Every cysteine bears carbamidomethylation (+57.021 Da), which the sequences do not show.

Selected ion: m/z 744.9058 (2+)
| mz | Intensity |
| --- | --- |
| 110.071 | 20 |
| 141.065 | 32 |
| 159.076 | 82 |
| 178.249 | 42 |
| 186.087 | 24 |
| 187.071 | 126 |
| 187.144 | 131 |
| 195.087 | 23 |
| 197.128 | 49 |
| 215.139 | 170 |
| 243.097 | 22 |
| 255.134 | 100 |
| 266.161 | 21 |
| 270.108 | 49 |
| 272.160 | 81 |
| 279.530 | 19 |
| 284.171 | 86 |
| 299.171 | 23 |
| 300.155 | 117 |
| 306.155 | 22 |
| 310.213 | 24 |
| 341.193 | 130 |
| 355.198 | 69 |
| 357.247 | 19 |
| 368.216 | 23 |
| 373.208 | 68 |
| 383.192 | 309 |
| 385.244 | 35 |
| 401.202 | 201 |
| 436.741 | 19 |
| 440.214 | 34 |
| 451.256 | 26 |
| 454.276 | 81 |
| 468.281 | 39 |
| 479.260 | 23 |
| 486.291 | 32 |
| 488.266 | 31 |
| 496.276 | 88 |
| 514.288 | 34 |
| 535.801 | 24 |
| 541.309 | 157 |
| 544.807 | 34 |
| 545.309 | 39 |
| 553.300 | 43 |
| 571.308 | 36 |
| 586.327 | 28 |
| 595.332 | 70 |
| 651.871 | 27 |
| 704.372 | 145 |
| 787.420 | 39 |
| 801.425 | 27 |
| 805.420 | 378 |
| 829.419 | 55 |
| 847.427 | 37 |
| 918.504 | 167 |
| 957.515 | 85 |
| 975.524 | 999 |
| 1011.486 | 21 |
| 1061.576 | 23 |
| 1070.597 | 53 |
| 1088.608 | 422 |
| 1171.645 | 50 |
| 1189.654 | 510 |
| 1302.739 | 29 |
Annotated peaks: 284.171 is y2, 341.193 is y3, 454.276 is y4, 541.309 is y5, 704.372 is y6, 805.420 is y7, 918.504 is y8, 975.524 is y9, 488.266 is y9++, 1088.608 is y10, 544.807 is y10++, 1189.654 is y11, 595.332 is y11++, 1302.739 is y12, 651.871 is y12++, 187.071 is b2, 300.155 is b3, 401.202 is b4, 514.288 is b5, 571.308 is b6, 266.161 is y2-H2O, 957.515 is y9-H2O, 479.260 is y9-H2O++, 1070.597 is y10-H2O, 535.801 is y10-H2O++, 1171.645 is y11-H2O, 586.327 is y11-H2O++, 383.192 is b4-H2O, 496.276 is b5-H2O, 553.300 is b6-H2O, 159.076 is a2, 272.160 is a3, 373.208 is a4, 486.291 is a5, 187.144 is IT-CO internal, 195.087 is GH internal, 197.128 is IT-H2O internal, 215.139 is IT internal, 385.244 is ITLG internal, 110.071 is immonium H, 545.309 is y10++ M+1
First choice: N(+0.98)AITLGLTYSLGHK
Probability: 99%
Mods: deamidation on N1; Molecular formula: C67H109N17O21; Error: -0.9 ppm; Explained intensity: 87%; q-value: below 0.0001; Neutral mass: 1487.797 Da; Residues whose order the peaks leave open: N1-A2, H13-K14

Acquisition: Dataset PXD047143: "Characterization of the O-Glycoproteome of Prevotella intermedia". Taxon: Prevotella intermedia ATCC 25611 = DSM 20706. Experimental condition: strain: ATCC 25611. Digest: trypsin. Instrument for these spectra: Orbitrap Fusion Lumos.